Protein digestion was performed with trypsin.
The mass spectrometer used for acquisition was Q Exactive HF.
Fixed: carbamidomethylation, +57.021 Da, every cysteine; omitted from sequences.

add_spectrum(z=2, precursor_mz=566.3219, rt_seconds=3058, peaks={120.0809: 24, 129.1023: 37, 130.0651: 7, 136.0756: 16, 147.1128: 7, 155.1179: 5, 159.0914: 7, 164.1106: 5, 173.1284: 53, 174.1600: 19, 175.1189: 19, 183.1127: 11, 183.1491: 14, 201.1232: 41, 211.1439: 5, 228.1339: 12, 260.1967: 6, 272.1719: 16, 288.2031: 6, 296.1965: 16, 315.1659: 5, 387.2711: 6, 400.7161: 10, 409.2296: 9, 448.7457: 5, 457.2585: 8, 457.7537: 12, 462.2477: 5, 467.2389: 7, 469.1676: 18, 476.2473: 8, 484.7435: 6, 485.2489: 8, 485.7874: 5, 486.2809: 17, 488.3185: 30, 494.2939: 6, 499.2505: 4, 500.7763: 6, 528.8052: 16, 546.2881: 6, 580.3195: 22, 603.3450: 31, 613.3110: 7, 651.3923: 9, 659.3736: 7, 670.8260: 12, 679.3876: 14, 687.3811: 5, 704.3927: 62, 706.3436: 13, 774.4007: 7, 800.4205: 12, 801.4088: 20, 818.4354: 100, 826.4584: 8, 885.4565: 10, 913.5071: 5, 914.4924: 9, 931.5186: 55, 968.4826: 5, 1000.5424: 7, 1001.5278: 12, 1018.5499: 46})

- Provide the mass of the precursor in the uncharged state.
  Take the m/z, subtract 1.00728, multiply what remains by 2, and you get 1130.629 Da.

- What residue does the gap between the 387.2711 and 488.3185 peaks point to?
  A residue mass of 101.0477, that of threonine (T), matches the observed gap of 101.0474.

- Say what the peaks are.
  y(1) +R = 175.1189, y(2) +I = 288.2031, y(3) +V = 387.2711, y(4) +T = 488.3185, y(5) +D = 603.3450, y(6) +T = 704.3927, y(7) +N = 818.4354, y(8) +L = 931.5186, y(9) +S = 1018.5499, b(2) +LS = 201.1232, y(7)-18 = 800.4205, y(7)-17 = 801.4088, y(7)-18(2+) = 400.7161, y(8)-18 = 913.5071, y(8)-17 = 914.4924, y(8)-18(2+) = 457.2585, y(8)-17(2+) = 457.7537, y(9)-18 = 1000.5424, y(9)-17 = 1001.5278, y(9)-18(2+) = 500.7763, b(2)-18 = 183.1127, b(3)-18 = 296.1965, a(2) = 173.1284, int LN = 228.1339, int SLN = 315.1659

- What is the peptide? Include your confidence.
  LSLNTDTVIR (confident)

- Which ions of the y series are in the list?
  y1, y2, y3, y4, y5, y6, y7, y8 and y9.